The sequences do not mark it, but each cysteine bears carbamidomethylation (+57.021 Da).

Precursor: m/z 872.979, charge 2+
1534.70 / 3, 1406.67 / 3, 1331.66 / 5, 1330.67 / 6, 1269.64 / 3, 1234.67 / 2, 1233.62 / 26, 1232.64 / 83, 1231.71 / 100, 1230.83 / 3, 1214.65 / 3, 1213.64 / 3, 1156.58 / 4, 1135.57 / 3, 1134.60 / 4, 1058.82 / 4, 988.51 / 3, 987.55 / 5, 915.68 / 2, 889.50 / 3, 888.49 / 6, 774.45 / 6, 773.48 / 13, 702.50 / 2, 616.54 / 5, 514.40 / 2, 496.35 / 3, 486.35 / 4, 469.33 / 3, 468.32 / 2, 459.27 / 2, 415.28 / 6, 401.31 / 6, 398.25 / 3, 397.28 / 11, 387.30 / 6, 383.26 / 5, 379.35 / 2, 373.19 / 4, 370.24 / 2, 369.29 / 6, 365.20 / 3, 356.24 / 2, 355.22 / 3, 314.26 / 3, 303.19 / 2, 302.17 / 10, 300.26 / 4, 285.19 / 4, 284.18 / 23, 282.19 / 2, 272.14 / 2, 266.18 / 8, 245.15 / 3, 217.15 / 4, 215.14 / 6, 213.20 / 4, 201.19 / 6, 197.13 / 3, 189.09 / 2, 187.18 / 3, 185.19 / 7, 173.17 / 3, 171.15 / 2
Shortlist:
* LTSLVPFVDAFQLER(+10), probability 99%
Monoisotopic mass: 1743.9435 Da; Explained intensity: 70%; Measured neutral mass: 1743.943 Da; Order taken from the database: L1-T2, F11-L13
What each peak is:
185.19: y1
314.26: y2
702.50: y5
773.48: y6
888.49: y7
987.55: y8
1134.60: y9
1231.71: y10
616.54: y10++
1330.67: y11
215.14: b2
302.17: b3
415.28: b4
514.40: b5
1213.64: y10-H2O
197.13: b2-H2O
284.18: b3-H2O
397.28: b4-H2O
496.35: b5-H2O
187.18: a2
387.30: a4
486.35: a5
774.45: y6 13C
889.50: y7 13C
988.51: y8 13C
1135.57: y9 13C
1232.64: y10 13C
1331.66: y11 13C

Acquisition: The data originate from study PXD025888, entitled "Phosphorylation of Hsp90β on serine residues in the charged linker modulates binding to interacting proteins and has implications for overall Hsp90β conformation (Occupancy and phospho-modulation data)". The sample is from Homo sapiens. Instrument for these spectra: Orbitrap Fusion. Low-resolution MS/MS; allow 0.5 m/z on fragment masses.